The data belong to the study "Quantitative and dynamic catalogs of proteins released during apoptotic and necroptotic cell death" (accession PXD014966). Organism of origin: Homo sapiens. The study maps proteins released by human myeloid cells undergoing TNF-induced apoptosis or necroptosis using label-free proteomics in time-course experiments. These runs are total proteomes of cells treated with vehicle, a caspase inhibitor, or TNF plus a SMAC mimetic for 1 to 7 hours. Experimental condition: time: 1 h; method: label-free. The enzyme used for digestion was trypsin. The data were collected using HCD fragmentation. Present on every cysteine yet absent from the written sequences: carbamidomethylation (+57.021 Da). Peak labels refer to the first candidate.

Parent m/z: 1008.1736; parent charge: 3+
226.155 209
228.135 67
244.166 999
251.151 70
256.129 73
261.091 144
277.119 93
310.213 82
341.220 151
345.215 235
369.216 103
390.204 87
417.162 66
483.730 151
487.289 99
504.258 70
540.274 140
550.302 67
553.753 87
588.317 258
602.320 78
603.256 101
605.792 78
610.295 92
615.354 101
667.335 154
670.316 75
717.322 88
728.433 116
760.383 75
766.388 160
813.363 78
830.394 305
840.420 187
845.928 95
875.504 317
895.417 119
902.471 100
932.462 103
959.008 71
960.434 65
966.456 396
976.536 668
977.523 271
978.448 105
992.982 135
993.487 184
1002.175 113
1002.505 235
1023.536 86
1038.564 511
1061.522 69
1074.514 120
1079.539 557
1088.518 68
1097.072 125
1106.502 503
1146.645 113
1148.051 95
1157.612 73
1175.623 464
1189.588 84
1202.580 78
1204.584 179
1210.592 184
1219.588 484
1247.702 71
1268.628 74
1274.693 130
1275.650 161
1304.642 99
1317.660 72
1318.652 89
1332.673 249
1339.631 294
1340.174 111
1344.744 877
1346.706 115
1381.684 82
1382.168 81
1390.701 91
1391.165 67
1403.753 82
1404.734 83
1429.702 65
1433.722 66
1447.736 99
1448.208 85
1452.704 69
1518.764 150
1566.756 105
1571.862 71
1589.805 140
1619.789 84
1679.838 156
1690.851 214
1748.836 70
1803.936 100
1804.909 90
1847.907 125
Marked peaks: [(244.17, "y2"), (1038.56, "y9"), (1106.50, "b9"), (1219.59, "b10"), (1175.62, "y10"), (875.50, "y8"), (830.39, "b7"), (588.32, "y10^2"), (1332.67, "b11"), (1002.51, "precursor-NH3^3"), (345.22, "y3"), (1690.85, "y15"), (226.16, "y2-H2O"), (993.49, "b17^2 13C"), (1204.58, "b20^2"), (1518.76, "y13"), (1589.81, "y14"), (992.98, "b17^2"), (1274.69, "y11"), (1097.07, "y19^2"), (1847.91, "b16"), (1074.51, "b18^2"), (728.43, "y7"), (1002.18, "precursor-H2O^3"), (615.35, "y6"), (902.47, "y16^2"), (1803.94, "y16"), (487.29, "y5"), (1148.05, "b19^2"), (845.93, "y15^2"), (277.12, "FE internal"), (610.30, "b10^2"), (390.20, "LFE internal"), (553.75, "b9^2"), (1023.54, "y18^2"), (1619.79, "b14"), (1403.75, "y12"), (1381.68, "b24-NH3^2"), (813.36, "b7-NH3"), (1268.63, "b21^2"), (1157.61, "y10-H2O"), (959.01, "y17^2"), (1748.84, "b15"), (228.14, "NL internal"), (1433.72, "b12"), (417.16, "TADE internal"), (1429.70, "b25-H2O^2"), (960.43, "b8-NH3")]
Proposed sequence: KSEEENLFEIITADEVHYFLQAATPK
Confidence in the match: 99%
Other candidates: -
Mods: none
Molecular formula: C137H208N32O45
Theoretical neutral mass: 3021.4971 Da
Protein match: Pleckstrin (PLEK, P08567)
Location: 308-333
Species: Homo sapiens
Observed mass: 3021.499 Da
Residues whose order the peaks leave open: K1-L7, P25-K26